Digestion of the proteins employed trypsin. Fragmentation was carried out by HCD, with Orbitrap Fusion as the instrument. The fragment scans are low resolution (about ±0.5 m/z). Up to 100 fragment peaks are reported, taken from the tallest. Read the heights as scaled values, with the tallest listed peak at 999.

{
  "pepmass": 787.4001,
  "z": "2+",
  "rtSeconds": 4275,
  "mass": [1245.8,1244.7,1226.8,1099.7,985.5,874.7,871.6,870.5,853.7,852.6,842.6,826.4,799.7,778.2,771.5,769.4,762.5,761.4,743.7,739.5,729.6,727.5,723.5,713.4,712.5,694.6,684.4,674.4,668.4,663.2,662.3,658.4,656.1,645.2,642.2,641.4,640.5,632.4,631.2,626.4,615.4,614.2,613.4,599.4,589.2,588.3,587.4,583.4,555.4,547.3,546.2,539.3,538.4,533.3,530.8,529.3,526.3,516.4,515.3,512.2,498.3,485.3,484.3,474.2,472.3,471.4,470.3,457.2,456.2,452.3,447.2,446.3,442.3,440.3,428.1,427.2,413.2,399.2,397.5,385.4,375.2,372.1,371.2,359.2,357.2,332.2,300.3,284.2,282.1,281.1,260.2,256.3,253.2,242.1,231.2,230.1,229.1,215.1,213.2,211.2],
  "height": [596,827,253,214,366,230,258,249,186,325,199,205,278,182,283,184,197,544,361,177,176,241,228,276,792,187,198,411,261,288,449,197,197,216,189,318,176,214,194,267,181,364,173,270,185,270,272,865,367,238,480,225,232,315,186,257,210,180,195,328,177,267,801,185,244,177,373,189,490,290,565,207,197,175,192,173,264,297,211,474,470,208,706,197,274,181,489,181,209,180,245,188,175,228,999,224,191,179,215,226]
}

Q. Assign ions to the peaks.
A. y2+ +LV at 231.2; b3+ +ALA at 256.3; b4+ +D at 371.2; b5+ +L at 484.3; b6+ +V at 583.4; b7+ +E at 712.5; b9+ +SA at 870.5; b10+ +D at 985.5; b13+ +SGD at 1244.7; y2-H2O+ at 213.2; a6+ at 555.4; a7+ at 684.4; b4+ isotope at 372.1; b5+ isotope at 485.3; b7+ isotope at 713.4; b13+ isotope at 1245.8

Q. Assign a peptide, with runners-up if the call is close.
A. ALADLVESADSGDVLV
Match probability: 0.99
Alternative assignments: none found

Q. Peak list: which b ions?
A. b3, b4, b5, b6, b7, b9, b10 and b13.

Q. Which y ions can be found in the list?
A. y2.